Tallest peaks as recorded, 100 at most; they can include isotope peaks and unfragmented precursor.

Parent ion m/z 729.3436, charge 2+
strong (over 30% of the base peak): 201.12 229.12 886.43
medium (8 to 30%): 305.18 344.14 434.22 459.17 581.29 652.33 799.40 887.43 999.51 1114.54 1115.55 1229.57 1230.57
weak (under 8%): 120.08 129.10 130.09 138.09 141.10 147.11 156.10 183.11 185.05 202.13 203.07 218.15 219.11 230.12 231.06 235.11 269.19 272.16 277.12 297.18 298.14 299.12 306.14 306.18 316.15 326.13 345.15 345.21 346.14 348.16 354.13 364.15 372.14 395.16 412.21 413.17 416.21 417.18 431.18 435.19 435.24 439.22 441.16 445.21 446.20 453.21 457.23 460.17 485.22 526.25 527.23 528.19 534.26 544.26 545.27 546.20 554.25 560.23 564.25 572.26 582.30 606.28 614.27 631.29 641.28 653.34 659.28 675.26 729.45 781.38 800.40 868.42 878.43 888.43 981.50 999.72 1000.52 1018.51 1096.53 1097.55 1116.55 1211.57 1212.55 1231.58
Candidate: DLDDLSFAFESAK (99%)
PTMs: none
Molecular formula: C65H96N14O24
Error: +0.3 ppm
Share of listed intensity explained: 88%
Bonds covered: 11 of 12
Source protein: Neuropeptide (NEZAVI_LOCUS15864, A0A9P0HV58)
Residues: 264-276
Organism: Nezara viridula
Measured neutral mass: 1456.673 Da
Explained peaks: 201.12: a(2); 886.43: y(8); 229.12: b(2); 1229.57: y(11); 459.17: b(4); 799.40: y(7); 887.43: y(8) iso1; 344.14: b(3); 652.33: y(6); 305.18: y(3); 999.51: y(9); 1114.54: y(10); 581.29: y(5); 1230.57: y(11) iso1; 1115.55: y(10) iso1; 434.22: y(4); 800.40: y(7) iso1; 202.13: a(2) iso1; 1000.52: y(9) iso1; 544.26: a(5); 147.11: y(1); 653.34: y(6) iso1; 441.16: b(4)-H2O; 572.26: b(5); 218.15: y(2); 326.13: b(3)-H2O; 460.17: b(4) iso1; 316.15: a(3); 431.18: a(4); 231.06: int DD; 120.08: immonium F; 416.21: y(4)-H2O; 230.12: b(2) iso1; 129.10: y(1)-H2O; 868.42: y(8)-H2O; 306.14: int SFA; 1231.58: y(11) iso2; 345.15: b(3) iso1; 582.30: y(5) iso1; 888.43: y(8) iso2; 659.28: b(6); 1116.55: y(10) iso2; 1212.55: y(11)-NH3; 130.09: y(1)-NH3; 641.28: b(6)-H2O; 203.07: int DD-CO; 631.29: a(6); 277.12: int FE; 219.11: int FA; 364.15: int FES; 457.23: int LDDL; 781.38: y(7)-H2O; 235.11: int SF; 435.19: int AFES; 1096.53: y(10)-H2O; 306.18: y(3) iso1; 453.21: int SFAF; 545.27: a(5) iso1; 348.16: int AFE; 606.28: y(11)-H2O++; 981.50: y(9)-H2O; 346.14: int FES-H2O

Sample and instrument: Sample source (organism): Nezara viridula. Proteins were cut into peptides with trypsin. Source instrument: Q Exactive Plus.